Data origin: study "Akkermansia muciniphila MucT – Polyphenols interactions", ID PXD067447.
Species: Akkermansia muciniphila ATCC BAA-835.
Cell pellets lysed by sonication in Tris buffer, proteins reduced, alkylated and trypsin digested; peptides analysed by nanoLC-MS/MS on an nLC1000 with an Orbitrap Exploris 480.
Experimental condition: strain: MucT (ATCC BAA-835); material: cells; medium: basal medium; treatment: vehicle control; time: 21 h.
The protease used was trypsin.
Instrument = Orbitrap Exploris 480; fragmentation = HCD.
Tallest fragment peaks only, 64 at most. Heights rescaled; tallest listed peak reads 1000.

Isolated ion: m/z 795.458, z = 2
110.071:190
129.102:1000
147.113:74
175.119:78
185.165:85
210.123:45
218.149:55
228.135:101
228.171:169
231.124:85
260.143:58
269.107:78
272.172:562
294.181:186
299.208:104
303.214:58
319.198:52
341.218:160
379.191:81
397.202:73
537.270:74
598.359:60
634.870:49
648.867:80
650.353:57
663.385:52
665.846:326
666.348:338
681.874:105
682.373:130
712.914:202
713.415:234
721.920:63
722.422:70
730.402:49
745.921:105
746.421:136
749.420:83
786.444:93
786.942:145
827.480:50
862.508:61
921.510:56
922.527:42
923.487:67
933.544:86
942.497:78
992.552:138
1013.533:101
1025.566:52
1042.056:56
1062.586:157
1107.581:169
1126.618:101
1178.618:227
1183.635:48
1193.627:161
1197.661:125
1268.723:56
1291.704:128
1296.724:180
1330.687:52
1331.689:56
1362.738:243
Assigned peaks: 294.181: y2, 921.510: y8, 992.552: y9, 1107.581: y10, 1178.618: y11, 1291.704: y12, 1362.738: y13, 681.874: y13^2+, 745.921: y14^2+, 228.171: b2, 299.208: b3, 598.359: b6, 1025.566: b10, 1126.618: b11, 1183.635: b12, 1296.724: b13, 648.867: b13^2+, 712.914: b14^2+, 722.422: b8-H2O, 786.444: precursor-H2O^2+, 786.942: precursor-NH3^2+, 682.373: y13^2+ iso1, 713.415: b14^2+ iso1, 746.421: y14^2+ iso1
Match: VKALADAARETGLKF - 0.99
Calculated monoisotopic mass: 1588.8937 Da | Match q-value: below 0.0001 | Species: Akkermansia muciniphila
Probable co-eluting peptide: MKHMEAIVLSMTAK/2 at m/z 795.41, with 147.113: y1, 218.149: y2, 260.143: b2, 319.198: y3, 397.202: b3, 537.270: y5, 650.353: y6, 749.420: y7, 862.508: y8, 933.544: y9, 1062.586: y10, 1193.627: y11, 1330.687: y12